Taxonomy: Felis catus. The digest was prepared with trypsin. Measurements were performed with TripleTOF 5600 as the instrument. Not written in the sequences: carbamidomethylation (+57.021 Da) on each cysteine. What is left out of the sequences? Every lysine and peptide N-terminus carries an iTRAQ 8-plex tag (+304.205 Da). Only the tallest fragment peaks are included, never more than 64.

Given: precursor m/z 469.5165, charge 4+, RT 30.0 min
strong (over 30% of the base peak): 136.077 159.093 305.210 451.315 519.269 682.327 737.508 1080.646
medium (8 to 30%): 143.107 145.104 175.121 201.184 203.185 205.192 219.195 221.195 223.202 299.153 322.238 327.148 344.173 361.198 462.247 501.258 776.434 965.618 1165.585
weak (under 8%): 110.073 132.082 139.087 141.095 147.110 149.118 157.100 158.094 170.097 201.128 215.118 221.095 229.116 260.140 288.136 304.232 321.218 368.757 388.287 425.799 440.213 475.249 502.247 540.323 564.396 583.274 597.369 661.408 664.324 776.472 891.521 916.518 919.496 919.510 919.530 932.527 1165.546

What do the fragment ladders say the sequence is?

Given a precursor m/z of 469.5165 and a charge of 4+, the neutral mass equals 1874.037 Da.

y ions, from the C-terminus, starting at water plus a proton (19.018):
y1 175.121: +156.103 = R
y2 361.198: +186.077 = W
y3 462.247: +101.049 = T
y4 519.269: +57.022 = G
y5 682.327: +163.058 = Y
End of the y ladder to MH+: 1192.72 = a gap of unknown composition

The b series is read from the N-terminus and starts from a proton (1.007):
b1 737.508: +736.501 = K(+304.21) with the terminal +304.21
b3 965.618: +228.110 = a gap (could be D + L/I, or E + V, or M + P, in either order)
b4 1080.646: +115.028 = D

Between the cleavages of b 1080.646 and y 682.327, by the precursor mass: 113.08 = L/I

Partial sequence: K[228.110 Da]DLYGTWR. I and L are not distinguished.

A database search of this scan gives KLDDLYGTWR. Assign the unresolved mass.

The gap of 228.110 is LD, calculated 228.111.
Its calculated mass is 1874.051 Da, and the precursor gives 1874.037.

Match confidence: 99%
Labelled peaks:
136.077	imm(Y)
158.094	y1-NH3
159.093	imm(W)
175.121	y1
229.116	internal LD
260.140	y4 2+
305.210	intact tag
344.173	y2-NH3
361.198	y2
425.799	b2 2+
462.247	y3
501.258	y4-H2O
502.247	y4-NH3
519.269	y4
597.369	b5 2+
664.324	y5-H2O
682.327	y5
737.508	b1
965.618	b3
1080.646	b4